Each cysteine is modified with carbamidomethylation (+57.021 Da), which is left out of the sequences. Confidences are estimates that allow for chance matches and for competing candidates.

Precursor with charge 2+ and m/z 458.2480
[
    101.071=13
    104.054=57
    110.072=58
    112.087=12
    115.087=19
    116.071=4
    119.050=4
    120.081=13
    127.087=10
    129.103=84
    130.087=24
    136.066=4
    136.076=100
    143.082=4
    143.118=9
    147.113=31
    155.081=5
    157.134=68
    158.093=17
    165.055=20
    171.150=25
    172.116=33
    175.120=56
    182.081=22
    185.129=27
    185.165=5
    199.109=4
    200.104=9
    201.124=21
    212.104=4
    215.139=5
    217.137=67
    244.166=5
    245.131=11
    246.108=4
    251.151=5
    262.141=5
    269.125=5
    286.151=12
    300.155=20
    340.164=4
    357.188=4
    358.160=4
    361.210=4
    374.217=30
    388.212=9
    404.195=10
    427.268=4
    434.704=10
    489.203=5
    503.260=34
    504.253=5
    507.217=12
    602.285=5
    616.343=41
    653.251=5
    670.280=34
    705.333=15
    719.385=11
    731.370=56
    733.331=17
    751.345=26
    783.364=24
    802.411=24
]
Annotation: y1 +R (175.120), y3 +AQ (374.217), y4 +E (503.260), y5 +I (616.343), y6 +D (731.370), y7 +A (802.411), b2 +LA (185.129), b3 +D (300.155), y1-NH3 (158.093), y2-NH3 (286.151), y3-NH3 (357.188), a2 (157.134), DIE internal (358.160), Q immonium (101.071), R-NH3 immonium (112.087)
Peptide: LADIEAQR, confident, 99%
Chemical formula: C38H66N12O14
Monoisotopic mass: 914.4821 Da
Intensity explained: 32%
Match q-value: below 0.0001
Source protein: GCN20 (NCU04051, Q7RZG5)
Location: 294-301
Protein's organism: Neurospora crassa
Neutral mass: 914.481 Da
Order not shown by the fragments: A6-Q7

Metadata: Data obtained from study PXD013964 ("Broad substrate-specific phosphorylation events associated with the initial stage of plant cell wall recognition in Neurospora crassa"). Organism: Neurospora crassa. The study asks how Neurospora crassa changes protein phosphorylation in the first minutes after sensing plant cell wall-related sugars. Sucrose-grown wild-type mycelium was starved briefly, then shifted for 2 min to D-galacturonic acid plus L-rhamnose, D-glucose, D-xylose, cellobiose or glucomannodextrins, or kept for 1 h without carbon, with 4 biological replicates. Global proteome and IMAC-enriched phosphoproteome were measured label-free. Sample details: strain: FGSC 2489; genotype: wild type; medium: Vogel's salts, pre-grown on 2% sucrose; treatment: cellobiose; dose: 0.5%; time: 2 minute. The peptides result from digestion with trypsin. The data come from Q Exactive.